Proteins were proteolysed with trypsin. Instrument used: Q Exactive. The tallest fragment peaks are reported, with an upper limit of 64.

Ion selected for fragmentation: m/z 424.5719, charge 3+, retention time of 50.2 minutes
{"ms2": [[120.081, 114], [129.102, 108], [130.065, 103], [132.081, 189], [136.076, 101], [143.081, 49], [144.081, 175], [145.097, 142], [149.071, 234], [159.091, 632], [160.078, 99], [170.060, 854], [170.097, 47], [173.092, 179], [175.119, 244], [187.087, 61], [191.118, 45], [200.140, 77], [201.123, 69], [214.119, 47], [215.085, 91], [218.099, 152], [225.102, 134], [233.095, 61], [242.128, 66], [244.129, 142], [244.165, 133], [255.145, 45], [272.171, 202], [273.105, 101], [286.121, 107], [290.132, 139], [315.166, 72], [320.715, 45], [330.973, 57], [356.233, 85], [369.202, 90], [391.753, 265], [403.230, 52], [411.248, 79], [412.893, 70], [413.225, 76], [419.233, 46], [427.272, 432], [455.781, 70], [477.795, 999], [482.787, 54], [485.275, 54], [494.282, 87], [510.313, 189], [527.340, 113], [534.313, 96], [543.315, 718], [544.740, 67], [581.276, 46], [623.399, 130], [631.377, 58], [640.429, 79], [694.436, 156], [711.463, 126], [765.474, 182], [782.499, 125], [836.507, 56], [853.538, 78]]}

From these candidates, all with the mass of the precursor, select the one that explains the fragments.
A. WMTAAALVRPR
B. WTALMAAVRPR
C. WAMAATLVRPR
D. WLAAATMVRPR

Answer: A (WMTAAALVRPR). Ion matches (b and y): 13 for A, 4 for B, 6 for C and 4 for D.

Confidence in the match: secure, 99%
Annotation:
y9++: 477.795
y10++: 543.315
W immonium: 159.091
y8++: 427.272
y7++: 391.753
y1: 175.119
y2: 272.171
y4-NH3: 510.313
y7-NH3: 765.474
internal-TA: 173.092
y6-NH3: 694.436
internal-TA-CO: 145.097
internal-TAA: 244.129
a2: 290.132
y5-NH3: 623.399
y6: 711.463
y7: 782.499
y4: 527.340
y10-H2O++: 534.313
internal-MT-H2O: 215.085
y6++: 356.233
y5: 640.429
y3-NH3: 411.248
y8: 853.538
internal-TAAA: 315.166
internal-MT: 233.095
y8-NH3: 836.507
internal-AA: 143.081
internal-AAA: 214.119
y2-NH3: 255.145
y5++: 320.715